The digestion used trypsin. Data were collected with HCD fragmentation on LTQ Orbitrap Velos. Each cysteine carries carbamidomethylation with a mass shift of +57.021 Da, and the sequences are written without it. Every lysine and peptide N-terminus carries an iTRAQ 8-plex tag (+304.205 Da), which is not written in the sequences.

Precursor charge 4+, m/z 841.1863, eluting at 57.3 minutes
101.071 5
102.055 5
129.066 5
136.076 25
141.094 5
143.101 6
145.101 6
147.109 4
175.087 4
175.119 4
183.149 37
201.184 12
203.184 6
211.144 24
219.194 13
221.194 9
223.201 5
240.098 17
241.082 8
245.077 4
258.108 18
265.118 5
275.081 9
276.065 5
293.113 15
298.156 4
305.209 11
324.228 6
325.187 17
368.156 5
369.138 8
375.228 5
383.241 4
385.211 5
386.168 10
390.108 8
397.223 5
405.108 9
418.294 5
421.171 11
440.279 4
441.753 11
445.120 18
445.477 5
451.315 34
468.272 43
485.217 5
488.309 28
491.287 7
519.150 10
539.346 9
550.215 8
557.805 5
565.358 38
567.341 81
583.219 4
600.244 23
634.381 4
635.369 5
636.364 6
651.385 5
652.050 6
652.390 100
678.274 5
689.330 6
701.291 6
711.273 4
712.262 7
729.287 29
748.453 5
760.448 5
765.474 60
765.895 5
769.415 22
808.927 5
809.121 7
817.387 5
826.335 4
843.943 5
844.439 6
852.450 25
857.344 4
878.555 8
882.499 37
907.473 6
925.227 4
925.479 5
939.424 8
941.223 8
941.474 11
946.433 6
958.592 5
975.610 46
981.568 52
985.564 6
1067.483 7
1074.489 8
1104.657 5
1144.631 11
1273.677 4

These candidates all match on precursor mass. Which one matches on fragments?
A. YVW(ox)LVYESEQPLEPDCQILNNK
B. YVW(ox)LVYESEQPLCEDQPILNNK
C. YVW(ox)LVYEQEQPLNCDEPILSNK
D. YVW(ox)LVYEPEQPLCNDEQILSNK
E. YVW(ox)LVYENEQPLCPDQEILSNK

Candidate C, YVW(ox)LVYEQEQPLNCDEPILSNK. b and y ion matches: 9 for A, 9 for B, 17 for C, 13 for D and 13 for E.

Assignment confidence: fairly confident, 90%
Interpreted peaks: y3+ at 652.390; b2+ at 567.341; y4+ at 765.474; b5+ at 981.568; y6+ at 975.610; b1+ at 468.272; y2+ at 565.358; b4+ at 882.499; int. PL-CO at 183.149; y1+ at 451.315; int. PLNCDE at 729.287; y6++ at 488.309; Imm-Y at 136.076; y12++ at 852.450; int. PL at 211.144; int. PLNCD at 600.244; b3+ at 769.415; int. EQ at 258.108; int. EQ-H2O at 240.098; int. PLN at 325.187; int. YE at 293.113; b6+ at 1144.631; whole tag at 305.209; int. YEQ at 421.171; int. NCDE at 519.150; int. QEQ at 386.168; int. NC at 275.081; int. CDE at 405.108; a2+ at 539.346; int. NCD at 390.108; y5+ at 878.555; int. YEQE at 550.215; y13-H2O++ at 907.473; int. PIL at 324.228; y3-NH3+ at 635.369; Imm-Q at 101.071; int. PLNC at 485.217; int. QEQ-H2O at 368.156; y4-NH3+ at 748.453; int. YE-CO at 265.118; y7+ at 1104.657; Imm-E at 102.055; int. CD at 276.065; y6-NH3+ at 958.592; int. DE at 245.077; y4++ at 383.241; a1+ at 440.279; y3-H2O+ at 634.381; b7+ at 1273.677